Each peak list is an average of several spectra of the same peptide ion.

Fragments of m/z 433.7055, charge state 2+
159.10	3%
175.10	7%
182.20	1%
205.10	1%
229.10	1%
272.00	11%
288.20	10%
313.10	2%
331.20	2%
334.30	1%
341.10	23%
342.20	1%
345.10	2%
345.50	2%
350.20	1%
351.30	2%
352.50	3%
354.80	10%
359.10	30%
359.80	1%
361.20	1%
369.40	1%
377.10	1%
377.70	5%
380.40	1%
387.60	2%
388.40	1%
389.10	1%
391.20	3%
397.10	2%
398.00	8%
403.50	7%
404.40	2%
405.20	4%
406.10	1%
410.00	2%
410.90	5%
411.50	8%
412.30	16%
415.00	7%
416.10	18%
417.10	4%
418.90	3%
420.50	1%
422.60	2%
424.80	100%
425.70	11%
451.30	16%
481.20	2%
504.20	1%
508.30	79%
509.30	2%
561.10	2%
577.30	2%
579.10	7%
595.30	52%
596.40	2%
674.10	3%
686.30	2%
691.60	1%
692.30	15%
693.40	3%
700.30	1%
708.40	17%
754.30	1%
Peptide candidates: {"GTLSGM(+15.99)ER": 0.55, "GLTSGM(+15.99)ER": 0.20}
The peaks leave doubt about the order of one residue pair.
Ions assigned (best match):
prec-H2O++: 424.80
y4+: 508.30
y5+: 595.30
b4+: 359.10
b4-H2O+: 341.10
b5+: 416.10
y6+: 708.40
y3+: 451.30
b7+: 692.30
b3+: 272.00
y6++: 354.80
y1+: 175.10
b5+ iso1: 417.10
y7++: 405.20
b2+: 159.10
b7+ iso1: 693.40
y5-H2O+: 577.30
a4+: 331.20
y4+ iso1: 509.30
y5+ iso1: 596.40

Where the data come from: The sample was sourced from Rattus norvegicus. Method used for fragmentation: CID. Fragment tolerance: 0.5 m/z.